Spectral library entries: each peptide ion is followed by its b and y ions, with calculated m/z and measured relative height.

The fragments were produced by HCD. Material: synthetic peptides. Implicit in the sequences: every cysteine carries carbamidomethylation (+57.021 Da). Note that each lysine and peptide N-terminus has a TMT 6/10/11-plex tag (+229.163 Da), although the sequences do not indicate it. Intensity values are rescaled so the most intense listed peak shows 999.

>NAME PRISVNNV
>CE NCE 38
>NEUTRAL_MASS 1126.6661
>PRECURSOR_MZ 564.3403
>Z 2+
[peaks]
    118.086(70) (y1)
    232.129(160) (y2)
    342.224(200) (b4(2+))
    346.172(50) (y3)
    391.758(120) (b5(2+))
    448.779(849) (b6(2+))
    505.801(999) (b7(2+))
    683.440(80) (b4)
    782.509(170) (b5)
    896.552(410) (b6)
    1010.594(150) (b7)
END

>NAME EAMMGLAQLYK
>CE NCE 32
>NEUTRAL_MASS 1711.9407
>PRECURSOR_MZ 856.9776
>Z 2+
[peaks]
    359.213(719) (b1)
    376.276(999) (y1)
    430.250(699) (b2)
    539.339(809) (y2)
    561.290(859) (b3)
    652.423(569) (y3)
    692.331(559) (b4)
    749.352(579) (b5)
    780.482(440) (y4)
    851.519(559) (y5)
    862.436(609) (b6)
    933.474(509) (b7)
    964.603(200) (y6)
    1021.624(659) (y7)
    1061.532(609) (b8)
    1152.665(450) (y8)
    1174.616(440) (b9)
    1283.705(250) (y9)
    1337.679(210) (b10)
    1354.742(320) (y10)
END

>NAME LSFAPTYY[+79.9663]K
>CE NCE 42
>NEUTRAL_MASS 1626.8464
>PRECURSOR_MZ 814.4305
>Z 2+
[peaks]
    343.254(829) (b1)
    376.276(559) (y1)
    430.286(999) (b2)
    490.738(20) (y5(2+))
    577.355(749) (b3)
    619.305(210) (y2)
    648.392(569) (b4)
    745.445(30) (b5)
    782.369(160) (y3)
    846.492(80) (b6)
    883.416(120) (y4)
    980.469(320) (y5)
    1009.556(30) (b7)
    1051.506(70) (y6)
    1198.575(20) (y7)
    1285.607(30) (y8)
END

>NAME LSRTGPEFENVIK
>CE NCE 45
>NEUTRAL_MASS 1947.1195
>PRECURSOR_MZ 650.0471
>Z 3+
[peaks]
    293.697(100) (b3(2+))
    343.254(190) (b1)
    344.221(50) (b4(2+))
    372.732(20) (b5(2+))
    376.276(999) (y1)
    421.258(30) (b6(2+))
    430.286(140) (b2)
    485.780(280) (b7(2+))
    489.360(649) (y2)
    559.314(120) (b8(2+))
    586.387(50) (b3)
    588.428(170) (y3)
    623.835(330) (b9(2+))
    680.857(519) (b10(2+))
    687.435(40) (b4)
    702.471(120) (y4)
    831.514(70) (y5)
    970.552(130) (b7)
    978.582(60) (y6)
    1117.620(40) (b8)
    1246.663(80) (b9)
    1360.706(100) (b10)
END